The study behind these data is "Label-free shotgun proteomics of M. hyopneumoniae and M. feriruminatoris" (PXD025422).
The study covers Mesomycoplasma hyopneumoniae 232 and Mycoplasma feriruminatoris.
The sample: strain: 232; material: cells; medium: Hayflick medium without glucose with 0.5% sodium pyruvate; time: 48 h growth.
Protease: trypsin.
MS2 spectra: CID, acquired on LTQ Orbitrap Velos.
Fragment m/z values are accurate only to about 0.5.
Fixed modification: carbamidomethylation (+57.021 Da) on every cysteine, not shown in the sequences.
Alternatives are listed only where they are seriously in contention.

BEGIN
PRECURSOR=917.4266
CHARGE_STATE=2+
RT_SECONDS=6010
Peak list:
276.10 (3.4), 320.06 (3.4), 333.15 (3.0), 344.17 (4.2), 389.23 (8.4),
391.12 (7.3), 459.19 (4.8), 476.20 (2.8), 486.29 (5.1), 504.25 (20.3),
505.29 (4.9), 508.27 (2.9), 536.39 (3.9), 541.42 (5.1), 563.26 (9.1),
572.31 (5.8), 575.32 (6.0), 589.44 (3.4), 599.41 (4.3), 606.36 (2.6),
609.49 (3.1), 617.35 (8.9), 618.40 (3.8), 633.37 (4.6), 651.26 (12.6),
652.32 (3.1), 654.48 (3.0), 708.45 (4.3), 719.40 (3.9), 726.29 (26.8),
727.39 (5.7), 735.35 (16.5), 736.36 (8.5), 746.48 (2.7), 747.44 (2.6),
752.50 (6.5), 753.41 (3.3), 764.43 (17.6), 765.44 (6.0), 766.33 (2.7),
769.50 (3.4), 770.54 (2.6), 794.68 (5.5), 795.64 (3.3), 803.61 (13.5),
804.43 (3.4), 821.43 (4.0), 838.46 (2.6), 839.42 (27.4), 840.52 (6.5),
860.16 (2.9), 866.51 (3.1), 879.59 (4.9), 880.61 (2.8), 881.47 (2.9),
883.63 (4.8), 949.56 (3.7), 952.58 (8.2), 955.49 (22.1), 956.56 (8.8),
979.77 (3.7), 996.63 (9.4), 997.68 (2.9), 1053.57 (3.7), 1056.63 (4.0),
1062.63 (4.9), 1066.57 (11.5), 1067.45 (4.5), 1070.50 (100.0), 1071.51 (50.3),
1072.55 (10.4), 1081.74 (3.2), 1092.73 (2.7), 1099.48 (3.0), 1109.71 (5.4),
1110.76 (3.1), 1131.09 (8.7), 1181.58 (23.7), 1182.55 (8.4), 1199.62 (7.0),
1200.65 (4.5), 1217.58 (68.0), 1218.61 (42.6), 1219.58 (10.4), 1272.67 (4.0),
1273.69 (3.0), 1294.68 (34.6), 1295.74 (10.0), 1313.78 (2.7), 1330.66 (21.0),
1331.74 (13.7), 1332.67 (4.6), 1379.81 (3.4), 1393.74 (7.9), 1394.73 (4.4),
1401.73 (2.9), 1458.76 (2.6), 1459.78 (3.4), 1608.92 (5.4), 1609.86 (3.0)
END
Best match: IDFGALFN[+0.9840]GYCADITR
Confidence in the match: 0.99
Modifications: deamidation on N8
Mass error: -0.9 ppm
Bonds covered: 10 of 15
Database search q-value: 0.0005
From protein: Xaa-pro aminopeptidase (pepP, Q5ZZM7)
Protein positions: 206-221
Precursor neutral mass: 1832.839 Da
Peak labels: 276.10 = y2; 389.23 = y3; 476.20 = a5; 504.25 = b5 or y4; 575.32 = y5; 589.44 = a6; 599.41 = b6-H2O; 617.35 = b6; 618.40 = b6 isotope; 735.35 = y6; 736.36 = y6 isotope; 746.48 = b7-H2O; 764.43 = b7; 765.44 = b7 isotope; 803.61 = y14 2+; 879.59 = b8; 880.61 = b8 isotope; 881.47 = y7-NH3; 955.49 = y8; 956.56 = y8 isotope; 1070.50 = y9; 1071.51 = y9 isotope; 1099.48 = b10; 1199.62 = y10-H2O; 1200.65 = y10-H2O isotope; 1217.58 = y10; 1218.61 = y10 isotope; 1330.66 = y11 or b12; 1401.73 = y12; 1458.76 = y13